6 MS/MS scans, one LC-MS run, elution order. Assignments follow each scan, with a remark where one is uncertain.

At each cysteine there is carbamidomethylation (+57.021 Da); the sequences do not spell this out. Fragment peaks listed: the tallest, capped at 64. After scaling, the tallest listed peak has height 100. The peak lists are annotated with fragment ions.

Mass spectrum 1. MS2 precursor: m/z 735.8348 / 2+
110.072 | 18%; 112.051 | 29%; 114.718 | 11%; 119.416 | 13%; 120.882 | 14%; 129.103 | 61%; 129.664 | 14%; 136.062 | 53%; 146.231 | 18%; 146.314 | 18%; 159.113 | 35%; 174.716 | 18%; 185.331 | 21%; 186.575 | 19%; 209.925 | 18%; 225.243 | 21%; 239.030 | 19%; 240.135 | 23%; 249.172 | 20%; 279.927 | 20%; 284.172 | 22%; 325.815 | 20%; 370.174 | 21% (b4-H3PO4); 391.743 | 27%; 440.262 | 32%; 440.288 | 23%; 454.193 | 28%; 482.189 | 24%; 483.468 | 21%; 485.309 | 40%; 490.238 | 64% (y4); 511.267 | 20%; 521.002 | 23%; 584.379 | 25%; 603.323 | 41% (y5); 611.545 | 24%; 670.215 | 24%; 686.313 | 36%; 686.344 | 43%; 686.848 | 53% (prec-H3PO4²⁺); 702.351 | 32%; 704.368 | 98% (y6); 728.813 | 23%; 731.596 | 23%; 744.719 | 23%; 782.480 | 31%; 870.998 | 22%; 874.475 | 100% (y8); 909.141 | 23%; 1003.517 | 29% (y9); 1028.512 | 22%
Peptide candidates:
* S[Phospho]VSNEGLTLNNSR [0.60]
* SVS[Phospho]NEGLTLNNSR [0.30]
Precursor neutral mass: 1469.655 Da

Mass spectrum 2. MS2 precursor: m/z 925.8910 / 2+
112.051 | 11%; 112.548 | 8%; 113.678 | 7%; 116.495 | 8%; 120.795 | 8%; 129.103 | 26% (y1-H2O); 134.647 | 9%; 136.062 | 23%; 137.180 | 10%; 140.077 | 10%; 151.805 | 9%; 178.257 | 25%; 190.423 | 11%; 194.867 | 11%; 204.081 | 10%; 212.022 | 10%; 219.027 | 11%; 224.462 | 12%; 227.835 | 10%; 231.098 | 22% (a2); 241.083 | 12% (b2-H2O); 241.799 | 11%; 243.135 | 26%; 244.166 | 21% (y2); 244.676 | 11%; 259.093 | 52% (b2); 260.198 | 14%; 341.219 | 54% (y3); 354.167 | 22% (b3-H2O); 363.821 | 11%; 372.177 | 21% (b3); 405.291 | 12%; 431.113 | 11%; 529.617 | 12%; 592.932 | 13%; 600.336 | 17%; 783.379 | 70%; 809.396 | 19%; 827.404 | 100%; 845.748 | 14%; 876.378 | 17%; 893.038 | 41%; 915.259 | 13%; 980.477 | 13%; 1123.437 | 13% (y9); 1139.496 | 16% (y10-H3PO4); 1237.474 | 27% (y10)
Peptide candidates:
* EELLENEDEQNS[Phospho]PPK [0.90]
Intensity explained: 31% | Precursor neutral mass: 1849.767 Da | Order not fixed by the main ion series: L4-E5, E7-S12, P14-K15

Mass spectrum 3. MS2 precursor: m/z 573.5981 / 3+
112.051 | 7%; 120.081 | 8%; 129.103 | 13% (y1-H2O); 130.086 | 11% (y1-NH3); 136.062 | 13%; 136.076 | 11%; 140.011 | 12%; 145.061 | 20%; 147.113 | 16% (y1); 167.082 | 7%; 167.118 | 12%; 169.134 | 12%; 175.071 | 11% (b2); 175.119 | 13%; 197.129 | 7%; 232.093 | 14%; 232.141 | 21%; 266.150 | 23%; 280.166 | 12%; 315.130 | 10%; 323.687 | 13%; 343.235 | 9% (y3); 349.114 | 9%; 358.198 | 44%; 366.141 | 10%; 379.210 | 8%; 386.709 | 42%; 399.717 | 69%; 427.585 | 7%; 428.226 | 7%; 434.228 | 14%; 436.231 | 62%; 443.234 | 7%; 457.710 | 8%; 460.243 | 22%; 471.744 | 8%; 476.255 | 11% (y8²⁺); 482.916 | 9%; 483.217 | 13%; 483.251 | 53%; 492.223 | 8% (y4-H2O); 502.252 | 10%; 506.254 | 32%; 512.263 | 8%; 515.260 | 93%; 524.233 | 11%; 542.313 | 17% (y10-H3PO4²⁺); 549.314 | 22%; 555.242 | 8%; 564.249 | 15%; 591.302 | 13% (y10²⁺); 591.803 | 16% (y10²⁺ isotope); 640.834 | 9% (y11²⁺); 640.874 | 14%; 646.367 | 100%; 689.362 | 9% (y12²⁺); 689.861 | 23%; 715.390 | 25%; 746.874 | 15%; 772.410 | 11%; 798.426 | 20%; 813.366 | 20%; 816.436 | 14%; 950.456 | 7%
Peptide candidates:
* SSS[Phospho]PVTELTARS[Phospho]PVK [0.65]
* SSS[Phospho]PVTELT[Phospho]ARSPVK [0.05]
* S[Phospho]SSPVTELTARS[Phospho]PVK [0.05]
Precursor neutral mass: 1717.772 Da

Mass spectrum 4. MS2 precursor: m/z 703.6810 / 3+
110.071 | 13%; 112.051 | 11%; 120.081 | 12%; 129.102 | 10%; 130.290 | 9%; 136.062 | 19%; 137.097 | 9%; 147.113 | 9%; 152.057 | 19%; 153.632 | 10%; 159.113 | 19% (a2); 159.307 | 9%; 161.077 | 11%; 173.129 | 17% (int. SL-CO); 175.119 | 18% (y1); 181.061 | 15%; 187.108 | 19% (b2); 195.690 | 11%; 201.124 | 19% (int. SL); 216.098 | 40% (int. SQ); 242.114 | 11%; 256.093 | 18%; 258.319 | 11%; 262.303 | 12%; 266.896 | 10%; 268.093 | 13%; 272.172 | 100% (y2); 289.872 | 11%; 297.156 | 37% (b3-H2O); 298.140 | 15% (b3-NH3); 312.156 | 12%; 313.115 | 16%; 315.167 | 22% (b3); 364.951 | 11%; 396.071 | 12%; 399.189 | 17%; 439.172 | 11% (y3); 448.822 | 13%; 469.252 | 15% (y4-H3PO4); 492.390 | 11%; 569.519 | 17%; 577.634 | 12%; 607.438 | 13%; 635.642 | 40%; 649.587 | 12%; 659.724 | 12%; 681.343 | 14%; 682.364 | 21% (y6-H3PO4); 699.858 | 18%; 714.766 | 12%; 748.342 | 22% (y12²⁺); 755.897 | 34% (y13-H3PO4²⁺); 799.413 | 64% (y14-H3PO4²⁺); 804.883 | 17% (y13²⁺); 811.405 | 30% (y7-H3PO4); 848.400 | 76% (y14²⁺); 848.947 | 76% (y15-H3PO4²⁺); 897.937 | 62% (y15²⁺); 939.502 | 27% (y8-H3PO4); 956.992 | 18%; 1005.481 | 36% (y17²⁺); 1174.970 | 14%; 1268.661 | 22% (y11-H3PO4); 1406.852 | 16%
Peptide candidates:
* VSQVSLESLEKENVQS[Phospho]PR [0.99]
Intensity explained: 60% | Precursor neutral mass: 2108.021 Da | Order not fixed by the main ion series: E7-Q15

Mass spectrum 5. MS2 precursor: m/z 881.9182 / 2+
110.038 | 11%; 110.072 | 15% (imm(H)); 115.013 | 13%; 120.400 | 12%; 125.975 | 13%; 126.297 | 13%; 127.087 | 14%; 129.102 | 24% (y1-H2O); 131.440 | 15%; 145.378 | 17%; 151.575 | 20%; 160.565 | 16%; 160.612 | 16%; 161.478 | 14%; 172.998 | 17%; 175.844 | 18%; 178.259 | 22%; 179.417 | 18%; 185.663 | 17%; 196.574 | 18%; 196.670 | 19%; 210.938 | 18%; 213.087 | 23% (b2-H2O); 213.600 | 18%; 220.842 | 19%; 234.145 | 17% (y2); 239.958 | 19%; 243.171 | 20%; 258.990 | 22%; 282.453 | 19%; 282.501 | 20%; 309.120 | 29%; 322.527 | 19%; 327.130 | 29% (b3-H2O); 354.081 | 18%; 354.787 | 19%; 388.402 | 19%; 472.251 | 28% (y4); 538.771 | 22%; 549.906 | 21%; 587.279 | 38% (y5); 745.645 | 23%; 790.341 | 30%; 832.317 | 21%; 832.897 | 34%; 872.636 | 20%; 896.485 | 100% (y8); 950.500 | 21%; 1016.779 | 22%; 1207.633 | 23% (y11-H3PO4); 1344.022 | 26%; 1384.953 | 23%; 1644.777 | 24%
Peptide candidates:
* ETNLES[Phospho]LPLVDTHSK [0.85]
* ET[Phospho]NLESLPLVDTHSK [0.05]
Intensity explained: 26% | Precursor neutral mass: 1761.822 Da | Order not fixed by the main ion series: E1-L7, P8-V10, T12-H13, S14-K15

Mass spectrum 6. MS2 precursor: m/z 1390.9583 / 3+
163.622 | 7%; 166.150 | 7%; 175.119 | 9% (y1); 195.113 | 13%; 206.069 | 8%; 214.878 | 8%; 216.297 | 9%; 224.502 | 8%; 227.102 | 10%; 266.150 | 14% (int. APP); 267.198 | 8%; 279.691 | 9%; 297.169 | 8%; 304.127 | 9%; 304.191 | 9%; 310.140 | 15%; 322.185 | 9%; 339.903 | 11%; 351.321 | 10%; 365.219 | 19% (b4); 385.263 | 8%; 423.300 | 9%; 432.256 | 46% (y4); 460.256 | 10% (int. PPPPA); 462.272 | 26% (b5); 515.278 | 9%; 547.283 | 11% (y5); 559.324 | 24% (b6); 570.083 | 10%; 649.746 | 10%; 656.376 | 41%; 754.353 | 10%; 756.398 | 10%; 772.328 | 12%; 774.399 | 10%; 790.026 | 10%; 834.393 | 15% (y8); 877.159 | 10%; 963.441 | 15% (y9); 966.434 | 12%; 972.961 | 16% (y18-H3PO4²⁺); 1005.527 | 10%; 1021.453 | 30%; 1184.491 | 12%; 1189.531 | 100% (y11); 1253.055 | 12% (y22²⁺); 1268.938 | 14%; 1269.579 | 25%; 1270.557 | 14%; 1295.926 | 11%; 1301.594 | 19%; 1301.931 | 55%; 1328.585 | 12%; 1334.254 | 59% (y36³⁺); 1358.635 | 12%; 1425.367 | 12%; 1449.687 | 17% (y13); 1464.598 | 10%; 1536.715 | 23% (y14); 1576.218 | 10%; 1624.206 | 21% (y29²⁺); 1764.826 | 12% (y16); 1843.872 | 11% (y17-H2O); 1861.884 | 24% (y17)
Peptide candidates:
* VAPPPPALT[Phospho]PDSQTVDSSCKT[Phospho]PEVSFLPEEASEDTGVR [0.60]
* VAPPPPALT[Phospho]PDSQTVDSS[Phospho]CKTPEVSFLPEEASEDTGVR [0.10]
* VAPPPPALT[Phospho]PDSQTVDS[Phospho]SCKTPEVSFLPEEASEDTGVR [0.10]
* VAPPPPALT[Phospho]PDS[Phospho]QTVDSSCKTPEVSFLPEEASEDTGVR [0.05]
Precursor neutral mass: 4169.853 Da

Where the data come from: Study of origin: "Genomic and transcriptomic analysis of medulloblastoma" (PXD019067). Organism(s): Mus musculus. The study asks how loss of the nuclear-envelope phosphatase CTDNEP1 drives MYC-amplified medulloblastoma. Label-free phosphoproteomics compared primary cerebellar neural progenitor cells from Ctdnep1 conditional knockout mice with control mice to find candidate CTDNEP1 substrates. Conditions of this sample: material: cerebellar neural progenitor cells (primary culture); extract: phosphopeptides. Digest: trypsin. MS used: LTQ Orbitrap Elite.